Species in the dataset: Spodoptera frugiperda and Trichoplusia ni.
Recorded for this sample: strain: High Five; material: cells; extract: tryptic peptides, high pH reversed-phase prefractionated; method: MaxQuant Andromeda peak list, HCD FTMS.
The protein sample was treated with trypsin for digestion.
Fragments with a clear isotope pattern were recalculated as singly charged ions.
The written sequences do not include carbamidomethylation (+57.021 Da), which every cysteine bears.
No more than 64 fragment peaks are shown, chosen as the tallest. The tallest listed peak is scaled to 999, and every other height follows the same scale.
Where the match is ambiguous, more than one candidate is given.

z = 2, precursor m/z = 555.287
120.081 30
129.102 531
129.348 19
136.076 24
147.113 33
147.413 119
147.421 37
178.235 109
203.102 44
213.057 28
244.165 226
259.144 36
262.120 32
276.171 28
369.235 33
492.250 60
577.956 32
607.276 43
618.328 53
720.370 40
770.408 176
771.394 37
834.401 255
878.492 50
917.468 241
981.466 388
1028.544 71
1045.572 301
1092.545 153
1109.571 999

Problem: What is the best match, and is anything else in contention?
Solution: KFNIDM(+15.99)TPK
Confidence: firm, 99%

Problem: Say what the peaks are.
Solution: 120.081 F immonium, 129.102 y1-H2O, 147.113 y1, 244.165 y2, 259.144 b2-NH3, 276.171 b2, 492.250 y4, 607.276 y5, 618.328 b5, 720.370 y6, 770.408 y7-CH4SO, 834.401 y7, 917.468 y8-CH4SO, 981.466 y8, 1109.571 parent

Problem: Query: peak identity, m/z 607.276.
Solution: The annotation at m/z 607.276 is y5, which stands for the last 5 residues (DMTPK), charge 1+.